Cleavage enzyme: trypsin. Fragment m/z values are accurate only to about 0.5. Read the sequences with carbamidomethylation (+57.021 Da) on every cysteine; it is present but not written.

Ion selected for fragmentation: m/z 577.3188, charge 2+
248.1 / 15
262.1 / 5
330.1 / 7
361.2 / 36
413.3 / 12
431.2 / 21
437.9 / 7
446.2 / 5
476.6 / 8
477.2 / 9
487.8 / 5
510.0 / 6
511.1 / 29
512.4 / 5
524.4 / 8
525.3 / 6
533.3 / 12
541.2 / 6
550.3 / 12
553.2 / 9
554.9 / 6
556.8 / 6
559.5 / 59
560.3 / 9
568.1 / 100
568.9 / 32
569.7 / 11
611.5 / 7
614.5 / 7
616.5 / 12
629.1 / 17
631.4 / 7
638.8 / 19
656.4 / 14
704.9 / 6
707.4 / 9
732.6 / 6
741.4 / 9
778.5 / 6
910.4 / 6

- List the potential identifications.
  {"ELAVHAALSSR": "probable"}

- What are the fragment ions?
  262.1: y2, 413.3: b4, 533.3: y5, 550.3: b5, 568.1: precursor-H2O++, 741.4: y7

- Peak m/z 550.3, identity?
  The peak at m/z 550.3 is assigned to b5, which represents the first 5 residues (ELAVH), charge 1+.